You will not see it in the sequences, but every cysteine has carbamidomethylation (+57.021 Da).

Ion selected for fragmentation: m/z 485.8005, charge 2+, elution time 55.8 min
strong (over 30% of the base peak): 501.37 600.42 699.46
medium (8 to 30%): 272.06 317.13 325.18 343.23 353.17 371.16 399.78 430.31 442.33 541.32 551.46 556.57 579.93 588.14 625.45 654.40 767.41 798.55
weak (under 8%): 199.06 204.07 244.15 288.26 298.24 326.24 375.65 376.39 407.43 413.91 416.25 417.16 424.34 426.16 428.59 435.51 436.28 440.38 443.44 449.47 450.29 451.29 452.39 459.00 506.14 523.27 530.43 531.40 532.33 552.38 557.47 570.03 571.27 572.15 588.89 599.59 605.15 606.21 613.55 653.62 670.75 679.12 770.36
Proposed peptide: GDVVVAILGK (confidence 99%)
Formula: C44H79N11O13
Calculated mass: 969.5859 Da
Precursor error: +0.6 ppm
Backbone bonds with an ion: 7 of 9
Precursor neutral mass: 969.586 Da
Order not shown by the fragments: G1-D2, G9-K10
Labelled peaks: y6 (600.42) | y7 (699.46) | y5 (501.37) | b3 (272.06) | b4 (371.16) | y4 (430.31) | y8++ (399.78) | b7 (654.40) | b6 (541.32) | a4 (343.23) | y3 (317.13) | b8 (767.41) | b4-H2O (353.17) | y8 (798.55) | y2 (204.07) | b6-H2O (523.27) | a3 (244.15)

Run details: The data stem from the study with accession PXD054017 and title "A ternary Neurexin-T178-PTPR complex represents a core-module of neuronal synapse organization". Species listed for the study: Mus musculus and Rattus norvegicus. Experimental condition: material: brain membrane fraction; treatment: affinity purification with anti-NRX3; method: Orbitrap Elite, CID top10. Digestion: trypsin. Expect fragment mass errors of up to 0.5 m/z.